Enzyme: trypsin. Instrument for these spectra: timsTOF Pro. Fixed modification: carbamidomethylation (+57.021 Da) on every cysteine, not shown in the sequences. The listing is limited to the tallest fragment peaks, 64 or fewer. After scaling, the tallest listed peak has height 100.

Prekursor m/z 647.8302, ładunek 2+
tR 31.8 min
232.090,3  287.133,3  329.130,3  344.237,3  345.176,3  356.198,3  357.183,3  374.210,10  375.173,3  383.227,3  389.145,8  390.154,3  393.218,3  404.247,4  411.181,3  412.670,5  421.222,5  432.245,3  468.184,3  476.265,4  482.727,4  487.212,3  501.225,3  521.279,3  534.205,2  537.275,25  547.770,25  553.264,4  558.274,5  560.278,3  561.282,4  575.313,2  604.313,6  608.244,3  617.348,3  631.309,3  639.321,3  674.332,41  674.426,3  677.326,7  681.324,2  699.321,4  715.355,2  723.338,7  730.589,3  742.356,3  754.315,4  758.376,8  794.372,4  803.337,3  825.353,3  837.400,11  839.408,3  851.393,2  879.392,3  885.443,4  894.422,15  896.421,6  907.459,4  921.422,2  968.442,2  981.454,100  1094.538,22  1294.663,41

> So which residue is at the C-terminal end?
Arginine, i.e. R.

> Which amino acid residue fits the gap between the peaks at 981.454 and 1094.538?
With a residue mass of 113.084, leucine or isoleucine (L/I) matches the gap of 113.084.

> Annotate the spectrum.
374.210 (y(3)), 537.275 (y(4)), 674.332 (y(5)), 837.400 (y(6)), 894.422 (y(7)), 981.454 (y(8)), 1094.538 (y(9)), 547.770 (y(9)^2), 604.313 (y(10)^2), 758.376 (b(7)), 357.183 (y(3)-NH3), 482.727 (y(8)-NH3^2), 383.227 (b(4)-H2O), 639.321 (parent-NH3^2)

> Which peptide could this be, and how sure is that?
SLLSGYHYQAR 99%

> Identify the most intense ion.
That's y(8) at m/z 981.454, in other words the last 8 residues (SGYHYQAR), charge 1+.

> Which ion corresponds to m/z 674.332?
m/z 674.332, ion y(5), the last 5 residues (HYQAR), charge 1+.